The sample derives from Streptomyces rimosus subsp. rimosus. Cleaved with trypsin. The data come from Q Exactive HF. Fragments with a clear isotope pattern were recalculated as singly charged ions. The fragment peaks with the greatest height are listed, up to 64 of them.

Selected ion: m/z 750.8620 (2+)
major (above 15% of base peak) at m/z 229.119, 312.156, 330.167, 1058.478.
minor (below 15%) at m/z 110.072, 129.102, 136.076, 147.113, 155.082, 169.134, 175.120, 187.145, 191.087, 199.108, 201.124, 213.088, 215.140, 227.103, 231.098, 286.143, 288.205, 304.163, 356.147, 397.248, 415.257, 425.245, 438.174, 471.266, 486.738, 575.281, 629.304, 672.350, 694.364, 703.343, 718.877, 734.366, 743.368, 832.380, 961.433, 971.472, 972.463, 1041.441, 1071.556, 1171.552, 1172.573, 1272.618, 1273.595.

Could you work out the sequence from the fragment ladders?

The precursor has m/z 750.8620 and charge 2+, which gives a neutral mass of 1499.709 Da.

With water plus a proton (19.018) as the starting point, the y ladder from the C-terminus reads:
y1 175.120: +156.102 = R
y2 304.163: +129.043 = E
y(n) 575.281: +271.118 = possibly D + R
y(n) 703.343: +128.062 = Q
y(n) 832.380: +129.037 = E
y(n) 961.433: +129.053 = E
y(n) 1058.478: +97.045 = P
y(n) 1171.552: +113.074 = L/I
y(n) 1272.618: +101.066 = T
Taking the last y ion from MH+ leaves 228.10 = possibly D + L/I, or E + V, or M + P, or N + N

b ladder as read from the N-terminus, with a proton (1.007) as the base:
b2 229.119: +228.112 = possibly D + L/I, or E + V, or M + P
b3 330.167: +101.048 = T

Combined: <228.112>TLPEEQ<271.118>ER. These steps give only the mass of each gap. L stands for leucine or isoleucine, which have the same mass.

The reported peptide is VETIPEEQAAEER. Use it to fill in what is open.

- VE: calculated 228.111, observed 228.112
- AAE: calculated 271.117, observed 271.118
Whole peptide: calculated 1499.710 Da, measured 1499.709.

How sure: 99%
Fragment assignments: 175.120: y1 | 187.145: internal TI-CO | 199.108: internal PE-CO | 201.124: a2 | 213.088: internal ET-H2O | 215.140: internal TI | 227.103: internal PE | 229.119: b2 | 231.098: internal ET | 304.163: y2 | 312.156: b3-H2O | 330.167: b3 | 356.147: internal PEE | 425.245: b4-H2O | 575.281: y5 | 703.343: y6 | 832.380: y7 | 961.433: y8 | 1041.441: y9-NH3 | 1058.478: y9 | 1171.552: y10 | 1272.618: y11